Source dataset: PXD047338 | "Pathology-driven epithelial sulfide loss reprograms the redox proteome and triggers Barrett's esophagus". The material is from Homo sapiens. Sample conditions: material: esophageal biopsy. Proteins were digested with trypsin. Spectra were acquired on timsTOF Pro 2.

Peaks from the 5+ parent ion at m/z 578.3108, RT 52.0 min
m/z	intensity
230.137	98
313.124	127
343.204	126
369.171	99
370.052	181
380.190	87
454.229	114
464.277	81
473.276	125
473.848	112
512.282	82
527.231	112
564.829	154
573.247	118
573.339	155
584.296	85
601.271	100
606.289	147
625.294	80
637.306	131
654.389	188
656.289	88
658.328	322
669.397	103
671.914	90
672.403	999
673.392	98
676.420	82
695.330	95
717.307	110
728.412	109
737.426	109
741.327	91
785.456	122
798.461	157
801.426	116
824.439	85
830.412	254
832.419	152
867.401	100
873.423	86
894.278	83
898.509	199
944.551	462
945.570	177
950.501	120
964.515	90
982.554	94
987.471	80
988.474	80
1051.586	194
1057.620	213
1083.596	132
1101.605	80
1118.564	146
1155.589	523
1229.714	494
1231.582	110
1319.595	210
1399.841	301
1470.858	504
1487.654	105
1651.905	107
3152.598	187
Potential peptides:
* TKPQDM(ox)ISAGGESVAGITAISGKPGDKKK	good, 90%
Modifications: oxidation on M6
Calculated mass: 2886.5121 Da
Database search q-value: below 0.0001
Neutral mass: 2886.518 Da
Order taken from the database: T1-I7, S8-A9, G10-E12, T18-A19, S21-K23, P24-K29
Explained peaks:
- y6, 672.403
- y9, 944.551
- y10, 1057.620
- y12, 1229.714
- y13++, 671.914
- y14, 1399.841
- y15, 1470.858
- y16++, 785.456
- b7, 830.412
- b9, 988.474
- b12, 1231.582
- y6-H2O, 654.389